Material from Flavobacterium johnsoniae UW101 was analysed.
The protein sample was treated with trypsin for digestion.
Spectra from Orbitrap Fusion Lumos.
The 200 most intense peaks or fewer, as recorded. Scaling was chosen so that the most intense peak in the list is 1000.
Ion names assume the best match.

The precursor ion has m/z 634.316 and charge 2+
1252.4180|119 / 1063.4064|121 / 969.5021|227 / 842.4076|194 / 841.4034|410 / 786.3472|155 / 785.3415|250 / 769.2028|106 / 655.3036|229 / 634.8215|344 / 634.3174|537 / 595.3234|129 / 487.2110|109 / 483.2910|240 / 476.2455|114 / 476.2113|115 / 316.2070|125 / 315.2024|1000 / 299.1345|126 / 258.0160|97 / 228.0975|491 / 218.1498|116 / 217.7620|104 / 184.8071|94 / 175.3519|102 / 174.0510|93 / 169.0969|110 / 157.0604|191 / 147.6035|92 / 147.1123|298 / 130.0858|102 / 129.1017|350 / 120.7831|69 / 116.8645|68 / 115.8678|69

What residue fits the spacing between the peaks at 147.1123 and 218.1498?
The step is 71.0375; alanine (A) has residue mass 71.0371 and matches it.

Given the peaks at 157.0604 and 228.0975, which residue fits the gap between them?
The step is 71.0371; alanine (A) has residue mass 71.0371 and matches it.

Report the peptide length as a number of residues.
A total of 12 residues.

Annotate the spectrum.
147.1123 = y1 +K, 218.1498 = y2 +A, 315.2024 = y3 +P, 483.2910 = y5 +PA, 841.4034 = y8 +DDQ, 969.5021 = y9 +K, 157.0604 = b1 +[+42.0106]-N, 228.0975 = b2 +A, 299.1345 = b3 +A, 785.3415 = b7, 129.1017 = y1-H2O, 130.0858 = y1-NH3, 476.2455 = y9-H2O 2+, 634.3174 = precursor 2+, 169.0969 = internal-PA, 487.2110 = internal-KDDQ, 316.2070 = y3 13C, 634.8215 = precursor 2+ 13C, 786.3472 = b7 13C, 842.4076 = y8 13C

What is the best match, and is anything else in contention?
[+42.0106]-NAAKDDQPAPAK
Confidence: fairly confident, 90%

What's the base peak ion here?
At m/z 315.2024 the ion is y3, which denotes the last 3 residues (PAK), charge 1+.

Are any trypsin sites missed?
1, on the C-terminal side of K4.

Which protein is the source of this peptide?
Sec-independent protein translocase protein TatA (tatA, A5FL65), residues 41 to 52.